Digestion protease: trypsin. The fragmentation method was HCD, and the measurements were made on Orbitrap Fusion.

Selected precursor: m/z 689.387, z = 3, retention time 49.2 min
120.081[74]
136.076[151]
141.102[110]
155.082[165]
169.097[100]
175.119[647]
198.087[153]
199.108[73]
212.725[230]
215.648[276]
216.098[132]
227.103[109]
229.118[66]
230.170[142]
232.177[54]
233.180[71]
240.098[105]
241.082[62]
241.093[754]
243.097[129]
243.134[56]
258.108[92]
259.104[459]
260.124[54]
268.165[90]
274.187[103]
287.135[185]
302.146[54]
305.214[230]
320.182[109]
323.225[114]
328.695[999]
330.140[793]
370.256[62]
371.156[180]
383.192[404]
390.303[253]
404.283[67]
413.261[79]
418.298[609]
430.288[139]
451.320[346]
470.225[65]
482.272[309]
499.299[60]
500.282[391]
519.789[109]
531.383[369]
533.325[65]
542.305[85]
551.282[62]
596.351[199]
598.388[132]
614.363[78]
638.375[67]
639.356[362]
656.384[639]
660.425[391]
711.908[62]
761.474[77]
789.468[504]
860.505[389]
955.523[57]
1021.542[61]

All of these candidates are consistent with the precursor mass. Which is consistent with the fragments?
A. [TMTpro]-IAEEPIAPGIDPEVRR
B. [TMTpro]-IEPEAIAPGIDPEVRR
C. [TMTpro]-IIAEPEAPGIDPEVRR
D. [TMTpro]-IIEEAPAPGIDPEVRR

Candidate D.

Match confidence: strong
Identified fragments:
- int. AP-CO, 141.102
- int. PG, 155.082
- int. AP, 169.097
- y1+, 175.119
- int. PE-CO, 199.108
- y3++, 215.648
- int. PE, 227.103
- int. ID, 229.118
- int. IE, 243.134
- int. PGI, 268.165
- tag ion, 305.214
- y5-NH3++, 320.182
- y5++, 328.695
- int. PGID, 383.192
- a1+, 390.303
- y3-NH3+, 413.261
- b1+, 418.298
- y3+, 430.288
- int. PEVR, 482.272
- y9++, 519.789
- b2+, 531.383
- y4-NH3+, 542.305
- int. PAPGID, 551.282
- y5-H2O+, 638.375
- y12++, 639.356
- y5+, 656.384
- b3+, 660.425
- a4+, 761.474
- b4+, 789.468
- b5+, 860.505
- y9-NH3+, 1021.542